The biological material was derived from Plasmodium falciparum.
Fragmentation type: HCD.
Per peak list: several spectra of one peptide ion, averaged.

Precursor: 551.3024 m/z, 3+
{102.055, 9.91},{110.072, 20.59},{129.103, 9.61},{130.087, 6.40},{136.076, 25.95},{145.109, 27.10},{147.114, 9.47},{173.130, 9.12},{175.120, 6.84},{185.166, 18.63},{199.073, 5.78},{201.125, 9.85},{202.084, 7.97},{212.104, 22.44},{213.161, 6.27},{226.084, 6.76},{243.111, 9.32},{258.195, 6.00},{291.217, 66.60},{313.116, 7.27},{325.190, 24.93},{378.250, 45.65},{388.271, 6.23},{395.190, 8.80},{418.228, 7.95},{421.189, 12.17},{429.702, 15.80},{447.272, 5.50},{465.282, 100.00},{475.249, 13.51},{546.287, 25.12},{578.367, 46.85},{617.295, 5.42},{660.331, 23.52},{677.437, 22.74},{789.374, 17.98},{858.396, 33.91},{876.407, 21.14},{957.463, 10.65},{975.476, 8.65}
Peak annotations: {"102.055": "immonium E", "145.109": "intact tag", "173.130": "internal IS-CO", "185.166": "internal VI-CO", "201.125": "internal IS", "213.161": "internal VI", "243.111": "internal GAN", "258.195": "b1", "291.217": "y1", "378.250": "y2", "418.228": "b2", "447.272": "y3-H2O", "465.282": "y3", "475.249": "b3", "546.287": "b4", "578.367": "y4", "660.331": "b5", "677.437": "y5", "789.374": "b6", "858.396": "b7-H2O", "876.407": "b7", "957.463": "b8-H2O", "975.476": "b8"}
Interpretation: [+144.1021]-LC[+57.0215]GANESVVISSK[+144.1021]
P(correct): 99%
Alternative assignments: none
Chemical formula: C64[13C]6H122N18[15N]2O23S; Calculated monoisotopic mass: 1650.8854 Da; Matched intensity: 73%; Bond coverage: 12 of 12